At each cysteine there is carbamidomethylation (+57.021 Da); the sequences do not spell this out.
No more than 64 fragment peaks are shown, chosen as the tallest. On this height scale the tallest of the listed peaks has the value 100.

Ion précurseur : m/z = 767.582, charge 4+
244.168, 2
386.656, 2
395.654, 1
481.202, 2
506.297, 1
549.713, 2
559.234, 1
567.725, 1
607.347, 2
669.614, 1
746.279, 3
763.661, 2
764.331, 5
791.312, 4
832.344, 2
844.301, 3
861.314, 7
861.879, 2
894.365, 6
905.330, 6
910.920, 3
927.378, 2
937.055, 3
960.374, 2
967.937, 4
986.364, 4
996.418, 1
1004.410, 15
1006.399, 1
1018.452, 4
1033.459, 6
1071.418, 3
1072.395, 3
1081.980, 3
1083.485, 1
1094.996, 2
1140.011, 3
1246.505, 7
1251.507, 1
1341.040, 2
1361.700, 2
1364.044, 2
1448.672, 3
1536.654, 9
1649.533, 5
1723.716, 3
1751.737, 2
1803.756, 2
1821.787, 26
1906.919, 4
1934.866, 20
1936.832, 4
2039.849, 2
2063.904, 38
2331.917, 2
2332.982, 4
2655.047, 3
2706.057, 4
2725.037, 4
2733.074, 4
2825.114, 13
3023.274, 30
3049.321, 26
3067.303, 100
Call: unidentified
Precursor neutral mass: 3066.299 Da

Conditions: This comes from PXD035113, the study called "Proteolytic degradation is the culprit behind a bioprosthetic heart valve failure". The sample was sourced from Homo sapiens. The protease used was trypsin. Instrument | maXis.